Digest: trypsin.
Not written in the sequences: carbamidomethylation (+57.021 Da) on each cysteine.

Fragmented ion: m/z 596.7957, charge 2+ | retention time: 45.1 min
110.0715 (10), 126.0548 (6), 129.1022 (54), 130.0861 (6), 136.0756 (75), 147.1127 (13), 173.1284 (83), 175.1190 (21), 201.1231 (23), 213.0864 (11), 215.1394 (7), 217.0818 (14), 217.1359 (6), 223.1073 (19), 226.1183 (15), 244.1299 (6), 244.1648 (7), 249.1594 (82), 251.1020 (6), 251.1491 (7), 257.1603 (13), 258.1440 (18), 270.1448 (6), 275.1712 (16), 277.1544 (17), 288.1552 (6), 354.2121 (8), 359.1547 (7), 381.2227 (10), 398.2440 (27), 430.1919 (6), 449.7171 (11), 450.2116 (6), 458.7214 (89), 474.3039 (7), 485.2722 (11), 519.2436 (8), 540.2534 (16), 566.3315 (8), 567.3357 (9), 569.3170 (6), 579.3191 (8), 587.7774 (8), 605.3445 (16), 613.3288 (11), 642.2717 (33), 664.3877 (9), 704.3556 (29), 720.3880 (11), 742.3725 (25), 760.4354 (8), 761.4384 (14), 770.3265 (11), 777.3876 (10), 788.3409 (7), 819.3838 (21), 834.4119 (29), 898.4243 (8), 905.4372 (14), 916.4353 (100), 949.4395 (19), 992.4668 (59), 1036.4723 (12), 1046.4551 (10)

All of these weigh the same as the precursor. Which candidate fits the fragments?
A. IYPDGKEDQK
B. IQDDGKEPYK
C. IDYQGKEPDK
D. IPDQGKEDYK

Choice A (IYPDGKEDQK).

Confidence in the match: 99%
Interpreted peaks: {"y1 +K": 147.1127, "y2 +Q": 275.1712, "y4 +ED": 519.2436, "y6 +GK": 704.3556, "y7 +D": 819.3838, "y8 +P": 916.4353, "y8^2": 458.7214, "y9^2 +Y": 540.2534, "b2 +IY": 277.1544, "y1-H2O": 129.1022, "y1-NH3": 130.0861, "y2-H2O": 257.1603, "y2-NH3": 258.1440, "y8-H2O": 898.4243, "y8-H2O^2": 449.7171, "y8-NH3^2": 450.2116, "a2": 249.1594, "int. PD": 213.0864, "int. DGKE": 430.1919, "int. PDGKED": 642.2717, "imm(Y)": 136.0756}